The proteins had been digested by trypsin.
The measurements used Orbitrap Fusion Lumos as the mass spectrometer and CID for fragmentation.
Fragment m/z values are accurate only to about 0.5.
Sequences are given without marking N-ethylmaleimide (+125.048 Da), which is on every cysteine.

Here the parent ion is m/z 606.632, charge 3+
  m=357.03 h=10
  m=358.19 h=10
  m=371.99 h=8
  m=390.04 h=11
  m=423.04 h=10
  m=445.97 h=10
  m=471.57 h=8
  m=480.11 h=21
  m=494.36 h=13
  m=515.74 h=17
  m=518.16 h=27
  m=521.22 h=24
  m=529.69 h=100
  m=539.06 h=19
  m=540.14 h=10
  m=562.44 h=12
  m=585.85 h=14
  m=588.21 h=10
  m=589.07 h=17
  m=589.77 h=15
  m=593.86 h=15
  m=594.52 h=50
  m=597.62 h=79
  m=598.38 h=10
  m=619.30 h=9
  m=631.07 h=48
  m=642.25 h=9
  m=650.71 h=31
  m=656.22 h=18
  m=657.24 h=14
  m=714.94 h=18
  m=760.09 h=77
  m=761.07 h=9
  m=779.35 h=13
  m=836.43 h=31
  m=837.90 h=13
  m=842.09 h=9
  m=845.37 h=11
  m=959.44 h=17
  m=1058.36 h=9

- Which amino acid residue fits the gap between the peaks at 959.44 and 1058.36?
  The gap amounts to 98.92; the matching residue is valine (V) at residue mass 99.07.

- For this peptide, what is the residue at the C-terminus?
  The residue is lysine (K).

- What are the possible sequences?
  AANPHGAPENVEIQENK
Est. probability: 99%
Also possible: none

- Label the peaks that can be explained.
  529.69 = b11++; 760.09 = y6; 594.52 = b12++; 631.07 = y5; 650.71 = b13++; 836.43 = b16++; 518.16 = y4; 480.11 = b10++; 714.94 = b14++; 959.44 = b10; 779.35 = b15++; 845.37 = b9; 390.04 = y3; 423.04 = b9++; 1058.36 = b11; 761.07 = y6 13C; 619.30 = b7